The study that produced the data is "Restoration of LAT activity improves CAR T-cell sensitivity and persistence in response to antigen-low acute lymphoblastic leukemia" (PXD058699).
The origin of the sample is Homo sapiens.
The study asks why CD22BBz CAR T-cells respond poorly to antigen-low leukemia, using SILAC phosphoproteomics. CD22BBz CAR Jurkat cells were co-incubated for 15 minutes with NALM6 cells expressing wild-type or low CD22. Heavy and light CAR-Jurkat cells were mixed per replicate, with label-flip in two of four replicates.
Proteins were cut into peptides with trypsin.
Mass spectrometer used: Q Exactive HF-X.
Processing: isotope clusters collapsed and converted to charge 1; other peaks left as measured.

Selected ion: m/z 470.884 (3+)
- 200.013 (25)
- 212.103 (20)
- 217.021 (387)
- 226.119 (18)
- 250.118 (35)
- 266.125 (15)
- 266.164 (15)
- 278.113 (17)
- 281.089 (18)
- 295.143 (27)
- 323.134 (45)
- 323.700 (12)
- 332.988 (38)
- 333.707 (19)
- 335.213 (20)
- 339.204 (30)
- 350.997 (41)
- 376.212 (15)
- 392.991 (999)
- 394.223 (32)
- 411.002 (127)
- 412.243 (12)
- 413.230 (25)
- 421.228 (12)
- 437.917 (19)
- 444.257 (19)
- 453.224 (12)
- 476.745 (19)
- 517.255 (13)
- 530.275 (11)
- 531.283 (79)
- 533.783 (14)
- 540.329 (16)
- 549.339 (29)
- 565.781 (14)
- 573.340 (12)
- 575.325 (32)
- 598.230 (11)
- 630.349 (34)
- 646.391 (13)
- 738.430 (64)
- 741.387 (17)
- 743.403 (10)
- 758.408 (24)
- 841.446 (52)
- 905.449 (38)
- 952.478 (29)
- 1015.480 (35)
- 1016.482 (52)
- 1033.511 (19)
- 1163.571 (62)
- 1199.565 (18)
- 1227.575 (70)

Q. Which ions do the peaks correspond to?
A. 266.164 is y2+, 394.223 is y3+, 531.283 is y4+, 630.349 is y5+, 758.408 is y6+, 905.449 is y7+, 453.224 is y7++, 1033.511 is y8+, 517.255 is y8++, 565.781 is y9++, 281.089 is b2+, 376.212 is y3-H2O+, 741.387 is y6-NH3+, 841.446 is y7-CH4SO+, 421.228 is y7-CH4SO++, 1015.480 is y8-H2O+, 1016.482 is y8-NH3+, 533.783 is y9-CH4SO++, 1199.565 is y10-H3PO4+

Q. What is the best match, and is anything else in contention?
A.
1. LS[Phospho]PQM[Oxidation]QVHQDK[Label:2H(4)] 0.99

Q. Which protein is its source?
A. Nucleosome-remodeling factor subunit BPTF (BPTF, Q12830), residues 2369 to 2379.